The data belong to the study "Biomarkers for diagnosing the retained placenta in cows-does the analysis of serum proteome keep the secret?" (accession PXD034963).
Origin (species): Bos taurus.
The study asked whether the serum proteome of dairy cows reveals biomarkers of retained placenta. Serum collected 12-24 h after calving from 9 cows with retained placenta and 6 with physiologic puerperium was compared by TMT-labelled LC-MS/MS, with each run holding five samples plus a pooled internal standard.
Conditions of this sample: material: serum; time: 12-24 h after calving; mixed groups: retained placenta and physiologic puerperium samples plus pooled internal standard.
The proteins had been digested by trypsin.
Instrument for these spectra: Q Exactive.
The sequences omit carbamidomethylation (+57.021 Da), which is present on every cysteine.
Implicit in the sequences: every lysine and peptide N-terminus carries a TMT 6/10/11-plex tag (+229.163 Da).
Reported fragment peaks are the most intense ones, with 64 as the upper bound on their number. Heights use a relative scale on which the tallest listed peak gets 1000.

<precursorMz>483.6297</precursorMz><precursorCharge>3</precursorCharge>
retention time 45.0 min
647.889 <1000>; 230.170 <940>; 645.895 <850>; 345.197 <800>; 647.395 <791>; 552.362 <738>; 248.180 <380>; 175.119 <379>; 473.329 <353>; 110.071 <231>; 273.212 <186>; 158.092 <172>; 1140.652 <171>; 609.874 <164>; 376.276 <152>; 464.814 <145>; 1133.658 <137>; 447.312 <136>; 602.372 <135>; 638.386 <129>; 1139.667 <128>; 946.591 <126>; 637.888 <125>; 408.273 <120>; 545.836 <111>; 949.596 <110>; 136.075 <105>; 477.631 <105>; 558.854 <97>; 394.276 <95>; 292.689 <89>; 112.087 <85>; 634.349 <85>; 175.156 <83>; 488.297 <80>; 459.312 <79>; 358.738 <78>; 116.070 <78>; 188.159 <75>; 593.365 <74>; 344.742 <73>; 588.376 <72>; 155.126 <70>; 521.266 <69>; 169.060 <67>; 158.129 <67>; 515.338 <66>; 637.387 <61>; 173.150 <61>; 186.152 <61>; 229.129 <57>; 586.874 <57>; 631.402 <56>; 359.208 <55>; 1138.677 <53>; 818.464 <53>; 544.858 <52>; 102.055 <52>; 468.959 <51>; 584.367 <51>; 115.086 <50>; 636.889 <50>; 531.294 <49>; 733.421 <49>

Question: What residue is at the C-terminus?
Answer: Arginine, R.

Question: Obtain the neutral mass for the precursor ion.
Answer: Mass (neutral) 1447.867 Da, computed as (m/z − 1.00728) × 3.

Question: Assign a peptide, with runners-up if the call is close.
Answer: {"EKVLTSSAR": "90%"}

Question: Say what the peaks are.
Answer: 175.12 [y1], 521.27 [y5], 634.35 [y6], 733.42 [y7], 358.74 [b2++], 408.27 [b3++], 464.81 [b4++], 515.34 [b5++], 558.85 [b6++], 602.37 [b7++], 637.89 [b8++], 158.09 [y1-NH3], 229.13 [y2-NH3], 593.37 [b7-H2O++], 477.63 [parent-H2O+++], 102.06 [immonium E], 112.09 [immonium R-NH3], 230.17 [whole tag], 638.39 [b8++ isotope]

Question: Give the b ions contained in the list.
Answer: b2, b3, b4, b5, b6, b7 and b8.

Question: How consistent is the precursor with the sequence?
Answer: -6.3 ppm, based on a calculated m/z of 483.6328.

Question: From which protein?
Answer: Albumin (ALB, A0A140T897), residues 210 to 218.

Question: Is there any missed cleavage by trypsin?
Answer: Missed sites: 1, after K2.